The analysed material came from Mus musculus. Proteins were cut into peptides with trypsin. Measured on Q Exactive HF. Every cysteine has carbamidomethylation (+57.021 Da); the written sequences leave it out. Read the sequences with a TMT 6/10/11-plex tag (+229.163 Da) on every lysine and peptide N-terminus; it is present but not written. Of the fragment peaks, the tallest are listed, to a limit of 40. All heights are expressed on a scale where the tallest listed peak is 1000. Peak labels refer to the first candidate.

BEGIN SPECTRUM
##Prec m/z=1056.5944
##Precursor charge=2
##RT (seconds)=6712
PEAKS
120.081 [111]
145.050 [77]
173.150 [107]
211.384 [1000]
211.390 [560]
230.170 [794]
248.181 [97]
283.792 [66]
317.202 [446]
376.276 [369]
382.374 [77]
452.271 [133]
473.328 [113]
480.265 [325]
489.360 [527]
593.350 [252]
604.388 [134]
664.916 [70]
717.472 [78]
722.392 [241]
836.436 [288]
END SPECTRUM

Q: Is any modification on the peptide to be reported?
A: None to report.

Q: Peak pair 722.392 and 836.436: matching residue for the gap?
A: Peak-to-peak difference 114.044; matches asparagine (N), residue mass 114.043.

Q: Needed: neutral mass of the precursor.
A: The neutral mass is 2111.174 Da, from (m/z − 1.00728) × 2.

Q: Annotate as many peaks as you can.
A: y1 (376.276); y2 (489.360); y3 (604.388); y4 (717.472); b1 (317.202); b2 (480.265); b3 (593.350); b4 (722.392); b5 (836.436); a2 (452.271); Imm-F (120.081); tag ion (230.170)

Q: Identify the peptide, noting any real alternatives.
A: SYLENPAFMLLDLK, 99%

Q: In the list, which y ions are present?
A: y1, y2, y3 and y4.

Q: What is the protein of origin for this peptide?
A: Lipoamide acyltransferase component of branched-chain alpha-keto acid dehydrogenase complex, mitochondrial (Dbt, P53395), residues 469 to 482.